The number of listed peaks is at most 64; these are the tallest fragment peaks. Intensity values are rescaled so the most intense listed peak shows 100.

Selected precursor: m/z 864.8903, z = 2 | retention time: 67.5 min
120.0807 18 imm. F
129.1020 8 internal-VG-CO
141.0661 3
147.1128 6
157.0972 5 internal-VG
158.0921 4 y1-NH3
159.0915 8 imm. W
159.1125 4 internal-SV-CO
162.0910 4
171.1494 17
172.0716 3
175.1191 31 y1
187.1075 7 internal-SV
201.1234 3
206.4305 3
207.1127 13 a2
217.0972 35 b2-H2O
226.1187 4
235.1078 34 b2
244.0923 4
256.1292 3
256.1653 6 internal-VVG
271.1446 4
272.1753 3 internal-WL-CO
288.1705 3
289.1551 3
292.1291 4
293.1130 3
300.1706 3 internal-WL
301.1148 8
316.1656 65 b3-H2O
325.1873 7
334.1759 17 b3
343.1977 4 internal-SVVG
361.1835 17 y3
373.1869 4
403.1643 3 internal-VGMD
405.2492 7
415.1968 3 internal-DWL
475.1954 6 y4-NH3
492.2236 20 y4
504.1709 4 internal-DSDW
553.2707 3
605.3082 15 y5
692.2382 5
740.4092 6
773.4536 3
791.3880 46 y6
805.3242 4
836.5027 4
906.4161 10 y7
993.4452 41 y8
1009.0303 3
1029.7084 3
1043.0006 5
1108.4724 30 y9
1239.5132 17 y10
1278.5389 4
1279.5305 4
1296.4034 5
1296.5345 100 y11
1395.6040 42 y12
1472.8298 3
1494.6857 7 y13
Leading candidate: FSVVGMDSDWLMGER
P(correct): 0.99
Elemental formula: C75H113N19O24S2
Precursor error: +0.8 ppm
Matched intensity: 81%
Species: Homo sapiens

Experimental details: Sample species: Homo sapiens. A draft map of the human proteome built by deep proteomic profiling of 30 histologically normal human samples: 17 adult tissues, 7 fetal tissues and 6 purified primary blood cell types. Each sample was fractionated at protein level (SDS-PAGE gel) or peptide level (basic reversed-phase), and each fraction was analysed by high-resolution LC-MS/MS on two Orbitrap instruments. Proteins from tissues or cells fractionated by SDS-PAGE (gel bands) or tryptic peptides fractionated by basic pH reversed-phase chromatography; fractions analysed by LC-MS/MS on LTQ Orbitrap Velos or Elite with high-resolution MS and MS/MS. The sample: clinical group: histologically normal; time: adult; material: monocytes; extract: basic reversed-phase peptide fractionation; method: basic reversed-phase fractionation, LTQ Orbitrap Elite; fraction: 19. Fragmented by HCD.